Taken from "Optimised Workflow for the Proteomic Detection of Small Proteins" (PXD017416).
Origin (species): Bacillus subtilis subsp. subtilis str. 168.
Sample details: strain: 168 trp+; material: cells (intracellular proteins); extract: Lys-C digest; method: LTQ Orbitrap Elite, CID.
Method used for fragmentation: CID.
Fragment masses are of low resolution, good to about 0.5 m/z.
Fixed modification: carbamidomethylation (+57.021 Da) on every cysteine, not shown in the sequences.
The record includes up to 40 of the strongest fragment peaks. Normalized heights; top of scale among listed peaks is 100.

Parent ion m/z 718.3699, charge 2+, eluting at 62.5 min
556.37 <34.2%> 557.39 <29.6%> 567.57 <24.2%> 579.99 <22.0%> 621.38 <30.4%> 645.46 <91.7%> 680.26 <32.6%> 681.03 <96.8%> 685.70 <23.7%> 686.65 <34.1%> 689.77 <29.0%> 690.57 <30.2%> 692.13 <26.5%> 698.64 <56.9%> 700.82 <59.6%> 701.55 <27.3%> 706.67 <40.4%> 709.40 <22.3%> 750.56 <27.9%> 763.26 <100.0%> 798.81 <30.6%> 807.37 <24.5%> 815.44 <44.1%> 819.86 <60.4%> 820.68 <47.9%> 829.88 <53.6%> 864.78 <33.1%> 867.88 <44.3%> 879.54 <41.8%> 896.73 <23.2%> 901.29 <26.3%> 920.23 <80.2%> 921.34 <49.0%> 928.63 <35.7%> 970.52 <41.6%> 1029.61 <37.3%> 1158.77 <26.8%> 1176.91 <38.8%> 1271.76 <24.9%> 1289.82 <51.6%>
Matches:
#1 AIDSAVEELTFIAG, secure, 99%
PTMs: none
Elemental formula: C64H102N14O23
Calculated monoisotopic mass: 1434.7242 Da
Precursor error: +0.7 ppm
Matched intensity: 21%
Bonds covered: 6 of 13
Protein: Large ribosomal subunit protein uL5 (rplE, P12877)
Residues: 49-62
Species: Bacillus subtilis
Measured neutral mass: 1434.725 Da
Specificity: one end was not made by the enzyme
Peak annotations: 621.38 y6 | 709.40 p-H2O++ | 750.56 y7 | 815.44 b8 | 879.54 y8 | 928.63 b9 | 1029.61 b10 | 1158.77 b11-H2O | 1271.76 b12-H2O | 1289.82 b12